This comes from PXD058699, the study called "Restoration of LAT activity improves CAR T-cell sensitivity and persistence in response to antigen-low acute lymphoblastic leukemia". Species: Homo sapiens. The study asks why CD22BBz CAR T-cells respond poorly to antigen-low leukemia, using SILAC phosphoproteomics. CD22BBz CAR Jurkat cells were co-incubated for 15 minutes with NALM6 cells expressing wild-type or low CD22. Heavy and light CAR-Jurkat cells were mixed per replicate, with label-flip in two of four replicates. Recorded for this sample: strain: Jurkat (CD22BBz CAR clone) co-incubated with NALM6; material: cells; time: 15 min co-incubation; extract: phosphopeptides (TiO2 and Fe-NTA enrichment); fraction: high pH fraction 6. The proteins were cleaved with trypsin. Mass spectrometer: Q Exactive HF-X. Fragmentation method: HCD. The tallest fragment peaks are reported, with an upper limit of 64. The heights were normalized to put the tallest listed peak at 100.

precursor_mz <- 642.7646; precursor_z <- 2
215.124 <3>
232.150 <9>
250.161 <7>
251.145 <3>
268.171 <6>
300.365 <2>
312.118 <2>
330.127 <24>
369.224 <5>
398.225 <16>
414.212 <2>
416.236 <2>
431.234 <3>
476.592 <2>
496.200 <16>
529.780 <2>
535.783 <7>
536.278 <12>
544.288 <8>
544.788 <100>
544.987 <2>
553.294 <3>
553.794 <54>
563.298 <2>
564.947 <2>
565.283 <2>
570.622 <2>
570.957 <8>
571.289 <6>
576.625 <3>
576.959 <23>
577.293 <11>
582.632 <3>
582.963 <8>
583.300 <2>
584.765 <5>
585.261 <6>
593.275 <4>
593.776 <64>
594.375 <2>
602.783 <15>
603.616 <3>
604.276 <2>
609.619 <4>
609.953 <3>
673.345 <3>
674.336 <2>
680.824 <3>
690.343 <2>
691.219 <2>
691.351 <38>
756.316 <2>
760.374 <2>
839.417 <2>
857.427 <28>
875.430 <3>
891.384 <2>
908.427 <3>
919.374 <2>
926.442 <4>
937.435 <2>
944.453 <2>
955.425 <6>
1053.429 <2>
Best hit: R[Label:13C(6)]S[Phospho]PS[Phospho]PYYSR[Label:13C(6)], confident, 99%
Modifications: a heavy SILAC label on R1, phosphorylation on S2, phosphorylation on S4 and a heavy SILAC label on R9
Chemical formula: C37[13C]12H75N15O21P2
Precursor error: +0.5 ppm
Bond coverage: 4 of 8
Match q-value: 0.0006
Neutral mass: 1283.515 Da
Ion assignments: 268.171 [y2 +SR[Label:13C(6)]], 431.234 [y3 +Y], 691.351 [y5 +PY], 330.127 [b2 +R[Label:13C(6)]S[Phospho]], 250.161 [y2-H2O], 251.145 [y2-NH3], 414.212 [y3-NH3], 673.345 [y5-H2O], 760.374 [y6-H3PO4], 857.427 [y7-H3PO4], 232.150 [b2-H3PO4], 312.118 [b2-H2O], 496.200 [b4-H3PO4], 756.316 [b6-H3PO4], 919.374 [b7-H3PO4], 593.776 [p-H3PO4++]